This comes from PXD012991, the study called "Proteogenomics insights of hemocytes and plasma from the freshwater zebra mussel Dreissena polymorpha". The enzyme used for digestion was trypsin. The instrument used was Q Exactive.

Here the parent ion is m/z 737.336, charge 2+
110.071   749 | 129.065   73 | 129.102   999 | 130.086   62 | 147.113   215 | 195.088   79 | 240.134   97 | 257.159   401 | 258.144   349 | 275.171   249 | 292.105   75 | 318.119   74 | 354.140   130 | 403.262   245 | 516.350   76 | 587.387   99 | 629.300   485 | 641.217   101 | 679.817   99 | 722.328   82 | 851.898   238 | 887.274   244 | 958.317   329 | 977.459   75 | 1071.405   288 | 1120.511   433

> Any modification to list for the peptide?
Nope.

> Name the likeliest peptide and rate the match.
1) DTHGDDMDALKQK (prob. 0.99)

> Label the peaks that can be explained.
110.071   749 immonium H | 129.065   73 n/a | 129.102   999 y1-H2O | 130.086   62 y1-NH3 | 147.113   215 y1 | 195.088   79 internal HG | 240.134   97 n/a | 257.159   401 y2-H2O | 258.144   349 y2-NH3 | 275.171   249 y2 | 292.105   75 n/a | 318.119   74 n/a | 354.140   130 b3 | 403.262   245 y3 | 516.350   76 y4 | 587.387   99 y5 | 629.300   485 y11++ | 641.217   101 b6 | 679.817   99 y12++ | 722.328   82 n/a | 851.898   238 n/a | 887.274   244 b8 | 958.317   329 b9 | 977.459   75 n/a | 1071.405   288 b10 | 1120.511   433 n/a

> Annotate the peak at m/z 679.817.
The ion observed at m/z 679.817 is y12++. It represents the last 12 residues (THGDDMDALKQK), charge 2+.